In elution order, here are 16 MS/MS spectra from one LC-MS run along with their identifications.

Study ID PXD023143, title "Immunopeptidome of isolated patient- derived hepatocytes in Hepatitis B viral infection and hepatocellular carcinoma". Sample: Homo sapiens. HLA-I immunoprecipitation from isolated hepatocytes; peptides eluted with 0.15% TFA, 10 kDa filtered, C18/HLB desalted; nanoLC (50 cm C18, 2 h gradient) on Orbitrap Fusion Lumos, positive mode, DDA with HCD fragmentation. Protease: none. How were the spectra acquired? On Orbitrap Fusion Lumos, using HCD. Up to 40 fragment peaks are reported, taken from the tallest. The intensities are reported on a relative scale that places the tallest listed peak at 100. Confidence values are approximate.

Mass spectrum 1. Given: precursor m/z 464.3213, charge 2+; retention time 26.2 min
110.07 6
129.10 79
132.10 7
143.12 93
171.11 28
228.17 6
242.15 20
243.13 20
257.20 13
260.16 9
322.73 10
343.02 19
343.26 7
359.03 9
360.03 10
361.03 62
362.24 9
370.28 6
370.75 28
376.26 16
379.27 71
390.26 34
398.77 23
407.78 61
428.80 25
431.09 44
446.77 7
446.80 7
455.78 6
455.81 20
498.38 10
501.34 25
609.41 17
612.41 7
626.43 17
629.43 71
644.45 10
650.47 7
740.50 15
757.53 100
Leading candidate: AVKKKLQL
Confidence in the match: 99%
Other candidates: none in contention
Intensity explained: 62%
From protein: Vam6/Vps39-like protein (VPS39, Q96JC1)
Residues the ladder does not order: K5-L6
Interpreted peaks:
110.07 6 ?
129.10 79 ?
132.10 7 y1
143.12 93 a2
171.11 28 b2
228.17 6 int. VK
242.15 20 y2-H2O
243.13 20 y2-NH3
257.20 13 int. KK
260.16 9 y2
322.73 10 ?
343.02 19 ?
343.26 7 ?
359.03 9 ?
360.03 10 ?
361.03 62 ?
362.24 9 ?
370.28 6 int. KKL
370.75 28 y6-NH3²⁺
376.26 16 ?
379.27 71 y6²⁺
390.26 34 b7-NH3²⁺
398.77 23 b7²⁺
407.78 61 ?
428.80 25 y7²⁺
431.09 44 ?
446.77 7 ?
446.80 7 ?
455.78 6 ?
455.81 20 parent-NH3²⁺
498.38 10 int. KKKL
501.34 25 y4
609.41 17 ?
612.41 7 y5-NH3
626.43 17 ?
629.43 71 y5
644.45 10 ?
650.47 7 b6-H2O
740.50 15 y6-NH3
757.53 100 y6

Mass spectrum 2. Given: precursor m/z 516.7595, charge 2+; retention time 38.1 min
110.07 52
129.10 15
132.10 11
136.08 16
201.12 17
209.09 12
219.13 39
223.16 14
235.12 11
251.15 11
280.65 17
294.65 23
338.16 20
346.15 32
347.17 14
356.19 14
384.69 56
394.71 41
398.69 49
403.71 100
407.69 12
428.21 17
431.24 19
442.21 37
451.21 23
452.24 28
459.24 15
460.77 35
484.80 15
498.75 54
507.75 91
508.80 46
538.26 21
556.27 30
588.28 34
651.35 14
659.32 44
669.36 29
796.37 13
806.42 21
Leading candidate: EPHIEAHSL
Confidence in the match: 99%
Other candidates: none in contention
Intensity explained: 68%
From protein: AT-rich interactive domain-containing protein 4A (ARID4A, P29374)
Residues the ladder does not order: E5-A6
Interpreted peaks:
110.07 52 immonium H
129.10 15 ?
132.10 11 y1
136.08 16 ?
201.12 17 y2-H2O
209.09 12 b2-H2O
219.13 39 y2
223.16 14 int. HI-CO
235.12 11 int. PH
251.15 11 int. HI
280.65 17 ?
294.65 23 ?
338.16 20 ?
346.15 32 b3-H2O
347.17 14 ?
356.19 14 y3
384.69 56 ?
394.71 41 y7-H2O²⁺
398.69 49 b7-H2O²⁺
403.71 100 y7²⁺
407.69 12 b7²⁺
428.21 17 ?
431.24 19 ?
442.21 37 b8-H2O²⁺
451.21 23 ?
452.24 28 y8²⁺
459.24 15 b4-H2O
460.77 35 ?
484.80 15 ?
498.75 54 ?
507.75 91 parent-H2O²⁺
508.80 46 ?
538.26 21 y5-H2O
556.27 30 y5
588.28 34 b5-H2O
651.35 14 y6-H2O
659.32 44 b6-H2O
669.36 29 y6
796.37 13 b7-H2O
806.42 21 y7

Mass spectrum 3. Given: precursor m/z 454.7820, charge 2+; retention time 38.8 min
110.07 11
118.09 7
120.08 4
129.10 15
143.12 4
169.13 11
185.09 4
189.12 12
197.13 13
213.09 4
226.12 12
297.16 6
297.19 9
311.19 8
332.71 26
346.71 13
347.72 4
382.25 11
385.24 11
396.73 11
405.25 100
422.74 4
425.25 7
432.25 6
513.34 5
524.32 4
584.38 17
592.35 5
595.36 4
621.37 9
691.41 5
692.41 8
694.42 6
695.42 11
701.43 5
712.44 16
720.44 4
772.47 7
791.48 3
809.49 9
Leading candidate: VPQAKPVAV
Confidence in the match: 99%
Other candidates: none in contention
Intensity explained: 64%
From protein: Coiled-coil domain-containing protein 12 (CCDC12, Q8WUD4)
Residues the ladder does not order: none
Interpreted peaks:
110.07 11 ?
118.09 7 y1
120.08 4 ?
129.10 15 ?
143.12 4 ?
169.13 11 a2
185.09 4 ?
189.12 12 y2
197.13 13 b2
213.09 4 ?
226.12 12 int. PQ
297.16 6 int. PQA
297.19 9 a3
311.19 8 b6²⁺
332.71 26 ?
346.71 13 ?
347.72 4 ?
382.25 11 ?
385.24 11 y4
396.73 11 y8-NH3²⁺
405.25 100 y8²⁺
422.74 4 ?
425.25 7 int. PQAK
432.25 6 ?
513.34 5 y5
524.32 4 b5
584.38 17 y6
592.35 5 ?
595.36 4 ?
621.37 9 b6
691.41 5 ?
692.41 8 ?
694.42 6 ?
695.42 11 ?
701.43 5 ?
712.44 16 y7
720.44 4 b7
772.47 7 ?
791.48 3 b8
809.49 9 y8

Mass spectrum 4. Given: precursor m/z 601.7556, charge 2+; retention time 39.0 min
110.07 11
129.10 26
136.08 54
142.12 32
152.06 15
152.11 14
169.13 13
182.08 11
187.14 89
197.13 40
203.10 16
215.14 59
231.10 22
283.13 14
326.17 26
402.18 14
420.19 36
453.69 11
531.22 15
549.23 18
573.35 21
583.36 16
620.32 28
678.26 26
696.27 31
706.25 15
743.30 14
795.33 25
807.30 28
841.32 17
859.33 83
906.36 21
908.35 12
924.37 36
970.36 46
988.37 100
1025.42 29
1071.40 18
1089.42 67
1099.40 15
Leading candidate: LTEYM(ox)EHTY
Confidence in the match: 99%
Other candidates: none in contention
Intensity explained: 76%
From protein: Oxysterol-binding protein-related protein 1 (OSBPL1A, Q9BXW6)
Residues the ladder does not order: none
Interpreted peaks:
110.07 11 immonium H
129.10 26 ?
136.08 54 immonium Y
142.12 32 ?
152.06 15 ?
152.11 14 ?
169.13 13 ?
182.08 11 y1
187.14 89 a2
197.13 40 b2-H2O
203.10 16 int. TE-CO
215.14 59 b2
231.10 22 int. TE
283.13 14 y2
326.17 26 b3-H2O
402.18 14 y3-H2O
420.19 36 y3
453.69 11 ?
531.22 15 y4-H2O
549.23 18 y4
573.35 21 ?
583.36 16 ?
620.32 28 ?
678.26 26 y5-H2O
696.27 31 y5
706.25 15 ?
743.30 14 ?
795.33 25 y6-CH4SO
807.30 28 ?
841.32 17 y6-H2O
859.33 83 y6
906.36 21 ?
908.35 12 ?
924.37 36 y7-CH4SO
970.36 46 y7-H2O
988.37 100 y7
1025.42 29 y8-CH4SO
1071.40 18 y8-H2O
1089.42 67 y8
1099.40 15 ?

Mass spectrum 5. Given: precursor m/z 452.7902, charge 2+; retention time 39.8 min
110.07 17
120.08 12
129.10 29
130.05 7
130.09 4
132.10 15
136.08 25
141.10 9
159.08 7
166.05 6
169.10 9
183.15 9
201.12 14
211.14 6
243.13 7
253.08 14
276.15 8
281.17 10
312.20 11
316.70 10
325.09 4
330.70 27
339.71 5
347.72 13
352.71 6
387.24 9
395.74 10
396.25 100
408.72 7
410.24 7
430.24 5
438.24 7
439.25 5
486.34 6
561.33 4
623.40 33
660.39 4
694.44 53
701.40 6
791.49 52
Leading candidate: IPAHRVVL
Confidence in the match: 95%
Other candidates: none in contention
Intensity explained: 59%
From protein: Kelch-like protein 7 (KLHL7, Q8IXQ5)
Residues the ladder does not order: R5-V7
Interpreted peaks:
110.07 17 immonium H
120.08 12 ?
129.10 29 ?
130.05 7 ?
130.09 4 ?
132.10 15 y1
136.08 25 ?
141.10 9 int. PA-CO
159.08 7 ?
166.05 6 ?
169.10 9 int. PA
183.15 9 a2
201.12 14 ?
211.14 6 b2
243.13 7 ?
253.08 14 ?
276.15 8 ?
281.17 10 ?
312.20 11 y5²⁺
316.70 10 ?
325.09 4 ?
330.70 27 ?
339.71 5 ?
347.72 13 y6²⁺
352.71 6 ?
387.24 9 b7²⁺
395.74 10 ?
396.25 100 y7²⁺
408.72 7 ?
410.24 7 ?
430.24 5 ?
438.24 7 ?
439.25 5 ?
486.34 6 y4
561.33 4 int. PAHRV
623.40 33 y5
660.39 4 int. PAHRVV
694.44 53 y6
701.40 6 ?
791.49 52 y7

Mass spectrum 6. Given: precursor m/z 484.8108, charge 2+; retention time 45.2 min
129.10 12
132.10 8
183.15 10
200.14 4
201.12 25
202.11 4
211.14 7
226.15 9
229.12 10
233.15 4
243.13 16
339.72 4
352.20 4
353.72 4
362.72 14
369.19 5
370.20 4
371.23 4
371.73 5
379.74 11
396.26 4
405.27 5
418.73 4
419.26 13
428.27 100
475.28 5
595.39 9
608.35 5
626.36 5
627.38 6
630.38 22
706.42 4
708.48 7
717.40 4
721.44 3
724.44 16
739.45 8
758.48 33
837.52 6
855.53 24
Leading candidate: LPKGKALEL
Confidence in the match: 95%
Other candidates: none in contention
Intensity explained: 64%
From protein: Zinc finger and BTB domain-containing protein 21 (ZBTB21, Q9ULJ3)
Residues the ladder does not order: K5-A6
Interpreted peaks:
129.10 12 ?
132.10 8 y1
183.15 10 a2
200.14 4 int. KA
201.12 25 ?
202.11 4 ?
211.14 7 b2
226.15 9 int. PK
229.12 10 ?
233.15 4 ?
243.13 16 y2-H2O
339.72 4 ?
352.20 4 ?
353.72 4 ?
362.72 14 ?
369.19 5 ?
370.20 4 ?
371.23 4 y7-NH3²⁺
371.73 5 ?
379.74 11 y7²⁺
396.26 4 b4
405.27 5 ?
418.73 4 ?
419.26 13 b8²⁺
428.27 100 y8²⁺
475.28 5 ?
595.39 9 b6
608.35 5 ?
626.36 5 ?
627.38 6 ?
630.38 22 y6
706.42 4 ?
708.48 7 b7
717.40 4 ?
721.44 3 ?
724.44 16 ?
739.45 8 ?
758.48 33 y7
837.52 6 b8
855.53 24 y8

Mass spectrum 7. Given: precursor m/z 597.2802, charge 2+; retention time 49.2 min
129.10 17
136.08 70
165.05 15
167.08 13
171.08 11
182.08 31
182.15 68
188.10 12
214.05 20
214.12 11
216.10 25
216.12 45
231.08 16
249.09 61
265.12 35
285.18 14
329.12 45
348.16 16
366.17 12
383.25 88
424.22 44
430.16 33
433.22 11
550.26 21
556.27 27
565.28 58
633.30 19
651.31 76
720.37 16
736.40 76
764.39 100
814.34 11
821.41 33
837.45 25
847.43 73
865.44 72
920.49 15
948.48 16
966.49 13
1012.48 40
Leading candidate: RTEYTITM(ox)Y
Confidence in the match: 99%
Other candidates: none in contention
Intensity explained: 67%
From protein: Serine/threonine-protein kinase/endoribonuclease IRE1 (ERN1, O75460)
Residues the ladder does not order: R1-Y4
Interpreted peaks:
129.10 17 ?
136.08 70 immonium Y
165.05 15 ?
167.08 13 ?
171.08 11 ?
182.08 31 y1
182.15 68 ?
188.10 12 ?
214.05 20 ?
214.12 11 ?
216.10 25 ?
216.12 45 ?
231.08 16 int. TM(ox)-H2O
249.09 61 int. TM(ox)
265.12 35 y2-CH4SO
285.18 14 ?
329.12 45 y2
348.16 16 ?
366.17 12 y3-CH4SO
383.25 88 ?
424.22 44 b7-H2O²⁺
430.16 33 y3
433.22 11 b7²⁺
550.26 21 b4
556.27 27 ?
565.28 58 parent-CH4SO²⁺
633.30 19 b5-H2O
651.31 76 b5
720.37 16 ?
736.40 76 a6
764.39 100 b6
814.34 11 ?
821.41 33 ?
837.45 25 a7
847.43 73 b7-H2O
865.44 72 b7
920.49 15 ?
948.48 16 b8-CH4SO
966.49 13 ?
1012.48 40 b8

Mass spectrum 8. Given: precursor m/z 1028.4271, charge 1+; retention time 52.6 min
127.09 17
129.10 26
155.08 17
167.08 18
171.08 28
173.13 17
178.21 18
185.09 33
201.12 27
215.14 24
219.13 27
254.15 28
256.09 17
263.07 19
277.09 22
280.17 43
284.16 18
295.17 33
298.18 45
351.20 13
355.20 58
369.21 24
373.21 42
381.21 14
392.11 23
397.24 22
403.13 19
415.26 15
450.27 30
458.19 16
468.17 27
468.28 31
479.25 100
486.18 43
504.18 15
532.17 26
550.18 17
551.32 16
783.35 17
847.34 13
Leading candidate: GTDM(ox)EPSLY
Confidence in the match: 90%
Other candidates: none in contention
Intensity explained: 25%
From protein: DNA polymerase alpha catalytic subunit (POLA1, P09884)
Residues the ladder does not order: G1-E5, P6-S7
Interpreted peaks:
127.09 17 ?
129.10 26 ?
155.08 17 ?
167.08 18 ?
171.08 28 ?
173.13 17 ?
178.21 18 ?
185.09 33 ?
201.12 27 ?
215.14 24 ?
219.13 27 ?
254.15 28 ?
256.09 17 ?
263.07 19 ?
277.09 22 ?
280.17 43 ?
284.16 18 ?
295.17 33 y2
298.18 45 ?
351.20 13 ?
355.20 58 ?
369.21 24 ?
373.21 42 ?
381.21 14 ?
392.11 23 ?
397.24 22 ?
403.13 19 b4-H2O
415.26 15 ?
450.27 30 ?
458.19 16 ?
468.17 27 ?
468.28 31 ?
479.25 100 y4
486.18 43 b5-CH4SO
504.18 15 ?
532.17 26 b5-H2O
550.18 17 b5
551.32 16 ?
783.35 17 b8-CH4SO
847.34 13 b8

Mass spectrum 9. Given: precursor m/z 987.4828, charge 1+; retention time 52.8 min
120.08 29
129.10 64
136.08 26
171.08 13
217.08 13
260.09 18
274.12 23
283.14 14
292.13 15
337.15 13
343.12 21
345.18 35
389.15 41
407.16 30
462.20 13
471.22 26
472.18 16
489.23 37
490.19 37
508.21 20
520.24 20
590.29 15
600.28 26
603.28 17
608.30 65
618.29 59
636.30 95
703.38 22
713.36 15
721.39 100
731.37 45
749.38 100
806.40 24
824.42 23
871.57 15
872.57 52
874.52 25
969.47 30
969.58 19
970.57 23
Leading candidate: KTDGSFIGY
Confidence in the match: 99%
Other candidates: none in contention
Intensity explained: 59%
From protein: RAC-gamma serine/threonine-protein kinase (AKT3, Q9Y243)
Residues the ladder does not order: K1-D3, G4-S5
Interpreted peaks:
120.08 29 immonium F
129.10 64 ?
136.08 26 immonium Y
171.08 13 ?
217.08 13 ?
260.09 18 int. DGS
274.12 23 int. GSF-H2O
283.14 14 ?
292.13 15 int. GSF
337.15 13 ?
343.12 21 ?
345.18 35 b3
389.15 41 ?
407.16 30 int. DGSF
462.20 13 ?
471.22 26 b5-H2O
472.18 16 ?
489.23 37 b5
490.19 37 ?
508.21 20 ?
520.24 20 ?
590.29 15 ?
600.28 26 ?
603.28 17 ?
608.30 65 a6
618.29 59 b6-H2O
636.30 95 b6
703.38 22 ?
713.36 15 ?
721.39 100 a7
731.37 45 b7-H2O
749.38 100 b7
806.40 24 b8
824.42 23 ?
871.57 15 ?
872.57 52 ?
874.52 25 ?
969.47 30 parent-H2O
969.58 19 ?
970.57 23 ?

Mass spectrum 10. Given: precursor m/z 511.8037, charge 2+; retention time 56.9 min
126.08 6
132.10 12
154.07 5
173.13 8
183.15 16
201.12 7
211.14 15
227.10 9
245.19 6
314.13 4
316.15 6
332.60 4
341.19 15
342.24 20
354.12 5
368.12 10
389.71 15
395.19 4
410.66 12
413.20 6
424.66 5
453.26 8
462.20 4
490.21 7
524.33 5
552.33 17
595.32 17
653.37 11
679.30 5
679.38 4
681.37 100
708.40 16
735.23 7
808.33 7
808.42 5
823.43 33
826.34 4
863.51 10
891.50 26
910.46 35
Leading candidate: RPAQVEPLL
Confidence in the match: 95%
Other candidates: none in contention
Intensity explained: 56%
From protein: Nicotinate phosphoribosyltransferase (NAPRT, Q6XQN6)
Residues the ladder does not order: R1-Q4
Interpreted peaks:
126.08 6 ?
132.10 12 y1
154.07 5 ?
173.13 8 ?
183.15 16 int. PL-CO
201.12 7 ?
211.14 15 int. PL
227.10 9 int. EP
245.19 6 y2
314.13 4 ?
316.15 6 ?
332.60 4 ?
341.19 15 b6²⁺
342.24 20 y3
354.12 5 ?
368.12 10 ?
389.71 15 b7²⁺
395.19 4 ?
410.66 12 ?
413.20 6 ?
424.66 5 ?
453.26 8 b4
462.20 4 ?
490.21 7 ?
524.33 5 a5
552.33 17 b5
595.32 17 ?
653.37 11 a6
679.30 5 ?
679.38 4 ?
681.37 100 b6
708.40 16 ?
735.23 7 ?
808.33 7 ?
808.42 5 ?
823.43 33 ?
826.34 4 ?
863.51 10 a8
891.50 26 b8
910.46 35 ?
Probably co-isolated: LSDLGRLSY/2 at m/z 512.28, with b2 201.12, b3 316.15, y5 595.32, y6 708.40, y7 823.43, y8 910.46

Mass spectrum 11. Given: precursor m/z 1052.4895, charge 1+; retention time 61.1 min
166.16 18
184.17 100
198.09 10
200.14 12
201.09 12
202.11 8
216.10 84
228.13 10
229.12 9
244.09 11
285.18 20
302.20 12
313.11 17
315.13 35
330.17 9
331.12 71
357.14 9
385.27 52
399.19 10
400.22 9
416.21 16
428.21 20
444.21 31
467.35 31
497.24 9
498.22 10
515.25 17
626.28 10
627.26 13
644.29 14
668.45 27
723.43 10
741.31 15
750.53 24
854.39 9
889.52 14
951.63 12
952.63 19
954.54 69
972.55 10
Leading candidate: NTDIAENLY
Confidence in the match: 99%
Other candidates: none in contention
Intensity explained: 40%
From protein: Glycoprotein-N-acetylgalactosamine 3-beta-galactosyltransferase 1 (C1GALT1, Q9NS00)
Residues the ladder does not order: N1-T2, N7-Y9
Interpreted peaks:
166.16 18 ?
184.17 100 ?
198.09 10 ?
200.14 12 ?
201.09 12 ?
202.11 8 ?
216.10 84 b2
228.13 10 ?
229.12 9 ?
244.09 11 ?
285.18 20 ?
302.20 12 ?
313.11 17 ?
315.13 35 int. AEN
330.17 9 int. TDI
331.12 71 b3
357.14 9 ?
385.27 52 ?
399.19 10 ?
400.22 9 ?
416.21 16 a4
428.21 20 int. IAEN
444.21 31 b4
467.35 31 ?
497.24 9 b5-H2O
498.22 10 b5-NH3
515.25 17 b5
626.28 10 b6-H2O
627.26 13 b6-NH3
644.29 14 b6
668.45 27 ?
723.43 10 ?
741.31 15 b7-NH3
750.53 24 ?
854.39 9 b8-NH3
889.52 14 ?
951.63 12 ?
952.63 19 ?
954.54 69 ?
972.55 10 ?

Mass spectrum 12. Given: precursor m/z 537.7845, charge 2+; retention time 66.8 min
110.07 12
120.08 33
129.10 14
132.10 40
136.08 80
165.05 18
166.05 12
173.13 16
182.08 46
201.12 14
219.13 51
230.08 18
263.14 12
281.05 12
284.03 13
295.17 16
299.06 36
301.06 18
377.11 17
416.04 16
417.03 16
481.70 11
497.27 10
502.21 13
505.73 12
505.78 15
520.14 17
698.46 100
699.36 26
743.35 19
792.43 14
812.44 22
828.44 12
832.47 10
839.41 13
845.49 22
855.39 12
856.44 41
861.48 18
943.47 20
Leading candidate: DNM(ox)PRILSL
Confidence in the match: 99%
Other candidates: none in contention
Intensity explained: 43%
From protein: WD repeat-containing protein 91 (WDR91, A4D1P6)
Residues the ladder does not order: D1-N2, P4-I6
Interpreted peaks:
110.07 12 ?
120.08 33 ?
129.10 14 ?
132.10 40 y1
136.08 80 ?
165.05 18 ?
166.05 12 ?
173.13 16 ?
182.08 46 ?
201.12 14 y2-H2O
219.13 51 y2
230.08 18 b2
263.14 12 ?
281.05 12 ?
284.03 13 ?
295.17 16 ?
299.06 36 ?
301.06 18 ?
377.11 17 b3
416.04 16 ?
417.03 16 ?
481.70 11 ?
497.27 10 ?
502.21 13 ?
505.73 12 ?
505.78 15 parent-CH4SO²⁺
520.14 17 ?
698.46 100 y6
699.36 26 ?
743.35 19 b6
792.43 14 b7-CH4SO
812.44 22 ?
828.44 12 a7
832.47 10 ?
839.41 13 b7-NH3
845.49 22 y7
855.39 12 ?
856.44 41 b7
861.48 18 ?
943.47 20 b8

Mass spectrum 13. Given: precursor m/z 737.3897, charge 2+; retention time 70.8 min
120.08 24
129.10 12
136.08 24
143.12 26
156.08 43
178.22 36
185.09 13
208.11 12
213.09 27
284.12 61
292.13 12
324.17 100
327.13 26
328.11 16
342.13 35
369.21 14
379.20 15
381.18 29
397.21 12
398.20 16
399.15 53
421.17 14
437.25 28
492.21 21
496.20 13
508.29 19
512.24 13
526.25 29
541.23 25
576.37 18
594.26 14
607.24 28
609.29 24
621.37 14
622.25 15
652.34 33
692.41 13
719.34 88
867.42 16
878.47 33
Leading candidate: GIPDNVDAALALPAH
Confidence in the match: 99%
Other candidates: none in contention
Intensity explained: 34%
From protein: Vitronectin (VTN, P04004)
Residues the ladder does not order: G1-I2, P3-V6, D7-A8, P13-A14
Interpreted peaks:
120.08 24 ?
129.10 12 ?
136.08 24 ?
143.12 26 a2
156.08 43 y1
178.22 36 ?
185.09 13 ?
208.11 12 ?
213.09 27 ?
284.12 61 ?
292.13 12 ?
324.17 100 y3
327.13 26 int. PDN
328.11 16 ?
342.13 35 ?
369.21 14 ?
379.20 15 ?
381.18 29 ?
397.21 12 ?
398.20 16 ?
399.15 53 ?
421.17 14 ?
437.25 28 y4
492.21 21 ?
496.20 13 ?
508.29 19 y5
512.24 13 ?
526.25 29 ?
541.23 25 int. PDNVD
576.37 18 ?
594.26 14 ?
607.24 28 ?
609.29 24 ?
621.37 14 y6
622.25 15 ?
652.34 33 y13²⁺
692.41 13 y7
719.34 88 ?
867.42 16 ?
878.47 33 y9

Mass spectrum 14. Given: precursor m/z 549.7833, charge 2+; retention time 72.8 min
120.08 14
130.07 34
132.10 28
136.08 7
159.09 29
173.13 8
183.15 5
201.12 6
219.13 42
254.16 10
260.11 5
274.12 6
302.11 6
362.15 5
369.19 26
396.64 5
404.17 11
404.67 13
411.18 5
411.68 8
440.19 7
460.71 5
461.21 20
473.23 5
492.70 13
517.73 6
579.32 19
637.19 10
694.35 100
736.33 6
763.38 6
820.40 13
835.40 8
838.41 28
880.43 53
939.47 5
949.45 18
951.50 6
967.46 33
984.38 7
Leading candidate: RPDPIDWSL
Confidence in the match: 99%
Other candidates: none in contention
Intensity explained: 60%
From protein: Glycine amidinotransferase, mitochondrial (GATM, P50440)
Residues the ladder does not order: R1-P2, P4-I5
Interpreted peaks:
120.08 14 ?
130.07 34 ?
132.10 28 y1
136.08 7 ?
159.09 29 immonium W
173.13 8 ?
183.15 5 ?
201.12 6 y2-H2O
219.13 42 y2
254.16 10 b2
260.11 5 ?
274.12 6 int. WS
302.11 6 int. DW
362.15 5 ?
369.19 26 b3
396.64 5 ?
404.17 11 ?
404.67 13 ?
411.18 5 ?
411.68 8 ?
440.19 7 ?
460.71 5 ?
461.21 20 ?
473.23 5 ?
492.70 13 ?
517.73 6 ?
579.32 19 b5
637.19 10 ?
694.35 100 b6
736.33 6 ?
763.38 6 ?
820.40 13 ?
835.40 8 ?
838.41 28 ?
880.43 53 b7
939.47 5 a8
949.45 18 b8-H2O
951.50 6 ?
967.46 33 b8
984.38 7 ?

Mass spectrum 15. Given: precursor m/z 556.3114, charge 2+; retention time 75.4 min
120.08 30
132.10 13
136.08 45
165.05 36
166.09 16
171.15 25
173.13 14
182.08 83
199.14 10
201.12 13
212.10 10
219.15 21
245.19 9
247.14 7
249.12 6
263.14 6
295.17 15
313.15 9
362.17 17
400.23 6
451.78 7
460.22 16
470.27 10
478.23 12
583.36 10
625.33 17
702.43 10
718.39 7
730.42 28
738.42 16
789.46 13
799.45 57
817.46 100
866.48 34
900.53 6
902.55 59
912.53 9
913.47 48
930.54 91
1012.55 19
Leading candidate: VVDRIFSLY
Confidence in the match: 99%
Other candidates: none in contention
Intensity explained: 72%
From protein: Serine/threonine-protein kinase SMG1 (SMG1, Q96Q15)
Residues the ladder does not order: D3-R4
Interpreted peaks:
120.08 30 immonium F
132.10 13 ?
136.08 45 immonium Y
165.05 36 ?
166.09 16 ?
171.15 25 a2
173.13 14 int. SL-CO
182.08 83 y1
199.14 10 b2
201.12 13 int. SL
212.10 10 ?
219.15 21 ?
245.19 9 ?
247.14 7 ?
249.12 6 ?
263.14 6 ?
295.17 15 y2
313.15 9 ?
362.17 17 ?
400.23 6 b7-H2O²⁺
451.78 7 ?
460.22 16 ?
470.27 10 b4
478.23 12 ?
583.36 10 b5
625.33 17 ?
702.43 10 a6
718.39 7 ?
730.42 28 b6
738.42 16 ?
789.46 13 a7
799.45 57 b7-H2O
817.46 100 b7
866.48 34 ?
900.53 6 ?
902.55 59 a8
912.53 9 b8-H2O
913.47 48 y7
930.54 91 b8
1012.55 19 y8

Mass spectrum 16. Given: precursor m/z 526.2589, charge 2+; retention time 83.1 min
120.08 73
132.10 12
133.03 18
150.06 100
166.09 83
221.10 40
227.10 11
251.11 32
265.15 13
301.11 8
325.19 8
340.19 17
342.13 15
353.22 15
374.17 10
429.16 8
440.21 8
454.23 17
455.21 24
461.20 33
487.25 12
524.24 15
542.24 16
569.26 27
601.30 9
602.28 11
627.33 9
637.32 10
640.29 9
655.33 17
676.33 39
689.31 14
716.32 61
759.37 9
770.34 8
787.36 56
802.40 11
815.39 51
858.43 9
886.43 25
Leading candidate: FPEIDGQVF
Confidence in the match: 99%
Other candidates: none in contention
Intensity explained: 38%
From protein: ATP-binding cassette sub-family F member 3 (ABCF3, Q9NUQ8)
Residues the ladder does not order: F1-E3, G6-Q7
Interpreted peaks:
120.08 73 immonium F
132.10 12 ?
133.03 18 ?
150.06 100 ?
166.09 83 y1
221.10 40 ?
227.10 11 ?
251.11 32 ?
265.15 13 y2
301.11 8 int. DGQ
325.19 8 ?
340.19 17 int. PEI
342.13 15 ?
353.22 15 ?
374.17 10 b3
429.16 8 ?
440.21 8 ?
454.23 17 ?
455.21 24 int. PEID
461.20 33 ?
487.25 12 b4
524.24 15 ?
542.24 16 ?
569.26 27 ?
601.30 9 ?
602.28 11 b5
627.33 9 ?
637.32 10 ?
640.29 9 int. PEIDGQ
655.33 17 ?
676.33 39 ?
689.31 14 ?
716.32 61 ?
759.37 9 a7
770.34 8 b7-NH3
787.36 56 b7
802.40 11 ?
815.39 51 ?
858.43 9 a8
886.43 25 b8